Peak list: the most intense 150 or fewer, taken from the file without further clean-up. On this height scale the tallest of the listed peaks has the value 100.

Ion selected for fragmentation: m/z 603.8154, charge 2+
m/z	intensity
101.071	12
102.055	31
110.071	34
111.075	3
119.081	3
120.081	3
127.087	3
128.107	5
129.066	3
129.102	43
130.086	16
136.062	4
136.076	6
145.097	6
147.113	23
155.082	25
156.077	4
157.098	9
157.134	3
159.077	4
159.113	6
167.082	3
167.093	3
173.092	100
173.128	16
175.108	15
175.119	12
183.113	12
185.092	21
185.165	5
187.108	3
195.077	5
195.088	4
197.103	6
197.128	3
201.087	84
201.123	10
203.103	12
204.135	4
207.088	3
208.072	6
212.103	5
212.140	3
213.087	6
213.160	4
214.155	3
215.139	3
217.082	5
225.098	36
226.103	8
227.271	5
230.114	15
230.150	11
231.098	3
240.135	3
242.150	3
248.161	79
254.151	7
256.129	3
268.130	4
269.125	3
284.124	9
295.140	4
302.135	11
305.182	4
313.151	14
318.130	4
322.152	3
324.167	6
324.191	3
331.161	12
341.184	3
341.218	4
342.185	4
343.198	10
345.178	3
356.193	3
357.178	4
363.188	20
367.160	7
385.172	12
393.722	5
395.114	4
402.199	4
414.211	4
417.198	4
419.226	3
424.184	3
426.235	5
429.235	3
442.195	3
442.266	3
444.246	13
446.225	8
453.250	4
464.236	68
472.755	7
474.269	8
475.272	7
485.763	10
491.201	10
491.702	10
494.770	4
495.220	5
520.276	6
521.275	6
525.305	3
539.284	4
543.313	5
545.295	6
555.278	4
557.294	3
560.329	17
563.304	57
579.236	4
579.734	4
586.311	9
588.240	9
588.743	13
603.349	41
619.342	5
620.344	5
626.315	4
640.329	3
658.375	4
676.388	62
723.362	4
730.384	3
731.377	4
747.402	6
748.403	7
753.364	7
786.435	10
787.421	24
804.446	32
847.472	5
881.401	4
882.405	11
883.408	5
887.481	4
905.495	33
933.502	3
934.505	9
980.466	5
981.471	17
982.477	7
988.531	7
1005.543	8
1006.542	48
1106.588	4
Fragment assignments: 173.092 a(2)+, 201.087 b(2)+, 248.161 y(2)+, 464.236 y(4)+, 676.388 y(6)+, 563.304 y(5)+, 1006.542 y(9)+, 129.102 y(1)-H2O+, 905.495 y(8)+, 804.446 y(7)+, 102.055 Imm-E, 787.421 y(7)-NH3+, 147.113 y(1)+, 185.092 TT-H2O internal, 363.188 y(3)+, 173.128 VT-CO internal, 130.086 y(1)-NH3+, 230.114 TQ internal, 175.108 TT-CO internal, 313.151 TTQ-H2O internal, 444.246 y(8)-H2O++, 385.172 b(4)-H2O+, 101.071 Imm-Q, 183.113 VT-H2O internal, 331.161 TTQ internal, 203.103 TT internal, 302.135 b(3)+, 230.150 y(2)-H2O+, 343.198 TQL internal, 201.123 VT internal, 786.435 y(7)-H2O+, 284.124 b(3)-H2O+, 446.225 y(4)-H2O+, 988.531 y(9)-H2O+, 545.295 y(5)-H2O+, 213.087 ET-H2O internal, 212.103 TQ-H2O internal, 185.165 LV-CO internal, 217.082 TD internal, 393.722 y(7)-H2O++, 213.160 LV internal, 658.375 y(6)-H2O+, 341.218 QLV internal, 887.481 y(8)-H2O+, 626.315 b(6)-H2O+, 318.130 TDT internal, 494.770 y(9)-H2O++, 453.250 y(8)++, 417.198 VTDT internal, 242.150 QL internal, 442.266 TQLV internal, 231.098 ET internal, 214.155 QL-CO internal, 345.178 y(3)-H2O+, 429.235 LVTD internal
Putative peptide: AETTQLVTDTK (near certain)
Theoretical neutral mass: 1205.6139 Da
Mass error: +1.9 ppm
Bond coverage: 9 of 10
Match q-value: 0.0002
Cleavage: one end was not made by the enzyme
Order not shown by the fragments: A1-E2

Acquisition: Protease: trypsin. Frag. method: HCD.